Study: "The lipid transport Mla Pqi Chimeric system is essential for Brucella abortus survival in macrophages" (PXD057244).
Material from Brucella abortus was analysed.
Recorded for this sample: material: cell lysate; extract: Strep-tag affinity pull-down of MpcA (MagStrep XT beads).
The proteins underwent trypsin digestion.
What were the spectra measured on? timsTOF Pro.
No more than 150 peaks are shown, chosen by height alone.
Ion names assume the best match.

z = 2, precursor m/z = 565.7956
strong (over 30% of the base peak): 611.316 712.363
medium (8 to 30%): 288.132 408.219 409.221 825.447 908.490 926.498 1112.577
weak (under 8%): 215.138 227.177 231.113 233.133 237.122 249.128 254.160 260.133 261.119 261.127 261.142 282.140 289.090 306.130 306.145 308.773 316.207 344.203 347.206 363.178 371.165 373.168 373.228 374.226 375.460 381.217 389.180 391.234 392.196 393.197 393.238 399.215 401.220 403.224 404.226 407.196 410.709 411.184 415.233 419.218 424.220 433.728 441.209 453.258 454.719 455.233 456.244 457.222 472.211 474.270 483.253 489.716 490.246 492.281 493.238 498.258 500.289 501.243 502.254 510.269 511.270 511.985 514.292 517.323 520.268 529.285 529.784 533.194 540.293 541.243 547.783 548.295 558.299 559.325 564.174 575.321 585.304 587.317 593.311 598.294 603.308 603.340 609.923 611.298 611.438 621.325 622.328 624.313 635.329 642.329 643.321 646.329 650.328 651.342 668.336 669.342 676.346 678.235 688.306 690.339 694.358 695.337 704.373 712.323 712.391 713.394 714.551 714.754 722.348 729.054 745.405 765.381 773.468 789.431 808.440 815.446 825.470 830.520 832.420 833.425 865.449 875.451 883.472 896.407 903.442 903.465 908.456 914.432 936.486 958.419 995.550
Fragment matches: y4 510.27, y5 611.32, y6 712.36, y7 825.45, y8 926.50, b3 306.15, b6 621.33, y3-NH3 392.20, y4-NH3 493.24, y6-H2O 694.36, y6-NH3 695.34, y7-H2O++ 404.23, y8-H2O 908.49, y8-NH3++ 455.23, b3-H2O 288.13, b4-H2O 401.22, b6-H2O 603.31, internal TI 215.14
Hits: {"GFTITTTSFR": "99%"}
Molecular formula: C51H79N13O16; Precursor mass error: -0.1 ppm; Intensity explained: 53%; Cleavages seen: 5 of 9; Taxon: Brucella abortus